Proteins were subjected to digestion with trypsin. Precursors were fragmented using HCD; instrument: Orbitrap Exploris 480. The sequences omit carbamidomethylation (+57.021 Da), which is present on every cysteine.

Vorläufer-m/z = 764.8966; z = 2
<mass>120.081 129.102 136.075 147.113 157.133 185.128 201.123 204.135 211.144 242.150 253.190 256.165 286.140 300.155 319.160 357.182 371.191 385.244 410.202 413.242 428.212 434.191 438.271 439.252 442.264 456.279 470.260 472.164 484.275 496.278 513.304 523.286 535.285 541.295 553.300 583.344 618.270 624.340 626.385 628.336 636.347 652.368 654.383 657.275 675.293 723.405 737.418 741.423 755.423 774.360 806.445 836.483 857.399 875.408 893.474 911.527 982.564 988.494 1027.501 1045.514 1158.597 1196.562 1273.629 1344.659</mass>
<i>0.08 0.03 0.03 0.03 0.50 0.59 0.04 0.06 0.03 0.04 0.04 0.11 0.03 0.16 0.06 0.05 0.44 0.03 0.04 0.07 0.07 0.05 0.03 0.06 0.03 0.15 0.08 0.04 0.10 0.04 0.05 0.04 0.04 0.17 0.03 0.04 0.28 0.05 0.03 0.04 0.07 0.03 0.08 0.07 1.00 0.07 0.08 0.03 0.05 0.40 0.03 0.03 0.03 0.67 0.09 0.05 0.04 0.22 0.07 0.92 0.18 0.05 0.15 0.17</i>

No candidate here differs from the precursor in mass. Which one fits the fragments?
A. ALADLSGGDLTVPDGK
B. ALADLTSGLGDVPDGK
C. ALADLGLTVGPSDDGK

Chosen: C (ALADLGLTVGPSDDGK).

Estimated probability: 99%
Labelled peaks: y1 at 147.113; y2 at 204.135; y3 at 319.160; y4 at 434.191; y6 at 618.270; y7 at 675.293; y8 at 774.360; y9 at 875.408; y10 at 988.494; y11 at 1045.514; y12 at 1158.597; y13 at 1273.629; y14 at 1344.659; b2 at 185.128; b3 at 256.165; b4 at 371.191; b5 at 484.275; b6 at 541.295; b7 at 654.383; b8 at 755.423; b10 at 911.527; y1-H2O at 129.102; y7-H2O at 657.275; y9-H2O at 857.399; y11-H2O at 1027.501; b6-H2O at 523.286; b8-H2O at 737.418; b9-H2O at 836.483; a2 at 157.133; a5 at 456.279; a6 at 513.304; a7 at 626.385; int(TV) at 201.123; int(DLG) at 286.140; int(LAD) at 300.155; int(LGLT) at 385.244; int(LADL) at 413.242; int(PSDDG) at 472.164